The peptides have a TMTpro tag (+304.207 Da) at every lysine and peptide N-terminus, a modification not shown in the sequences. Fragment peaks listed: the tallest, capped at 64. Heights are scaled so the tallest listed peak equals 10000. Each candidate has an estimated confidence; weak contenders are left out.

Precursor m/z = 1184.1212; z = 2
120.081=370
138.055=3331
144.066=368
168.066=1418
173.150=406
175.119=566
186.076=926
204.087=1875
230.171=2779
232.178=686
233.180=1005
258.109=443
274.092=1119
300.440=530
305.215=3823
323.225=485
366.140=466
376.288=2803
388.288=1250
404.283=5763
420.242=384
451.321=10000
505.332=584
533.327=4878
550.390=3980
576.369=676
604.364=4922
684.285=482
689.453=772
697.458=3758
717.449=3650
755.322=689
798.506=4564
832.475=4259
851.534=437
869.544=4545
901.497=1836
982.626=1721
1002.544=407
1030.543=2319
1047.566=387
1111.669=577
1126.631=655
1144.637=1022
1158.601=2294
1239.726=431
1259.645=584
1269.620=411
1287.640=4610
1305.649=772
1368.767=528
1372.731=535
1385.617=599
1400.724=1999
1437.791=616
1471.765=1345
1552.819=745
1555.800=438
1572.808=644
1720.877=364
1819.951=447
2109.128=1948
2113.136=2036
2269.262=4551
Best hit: VEALDS(+79.97)EQEIATFVK
Estimated confidence: 0.99
Competing matches: nothing close
PTMs: phosphorylation on S6
Elemental formula: C90[13C]14H170N19[15N]4O36P
Share of listed intensity explained: 71%
Cleavages seen: 14 of 14
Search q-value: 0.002
Protein: Titin (TTN, Q8WZ42)
Residues: 3745-3759
Species: Homo sapiens
Specificity: one end was not made by the enzyme
Ion assignments:
120.081 → immonium F
258.109 → internal EQ
305.215 → tag ion
376.288 → a(1)
404.283 → b(1)
451.321 → y(1)
505.332 → a(2)
533.327 → b(2)
550.390 → y(2)
576.369 → a(3)
604.364 → b(3)
689.453 → a(4)
697.458 → y(3)
717.449 → b(4)
798.506 → y(4)
832.475 → b(5)
851.534 → y(5)-18
869.544 → y(5)
901.497 → b(6)-98
982.626 → y(6)
1030.543 → b(7)-98
1111.669 → y(7)
1158.601 → b(8)-98
1239.726 → y(8)
1287.640 → b(9)-98
1368.767 → y(9)
1385.617 → b(9)
1400.724 → b(10)-98
1437.791 → y(10)-98
1471.765 → b(11)-98
1552.819 → y(11)-98
1572.808 → b(12)-98

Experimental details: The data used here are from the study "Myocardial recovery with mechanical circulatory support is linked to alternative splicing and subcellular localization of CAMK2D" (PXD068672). The sample originates from Homo sapiens. SP3 digestion with Lys-C/trypsin, serial TiO2 then Fe-NTA phosphopeptide enrichment, TMTpro labelling, high-pH reversed-phase fractionation into 12 fractions, nanoLC C18 on Q Exactive HF-X, MS2 by HCD. Recorded for this sample: material: left ventricular myocardium. Protein digestion was performed with trypsin. Source instrument: Q Exactive HF-X. Fragment m/z values are singly charged equivalents where a charge could be assigned, and as recorded otherwise.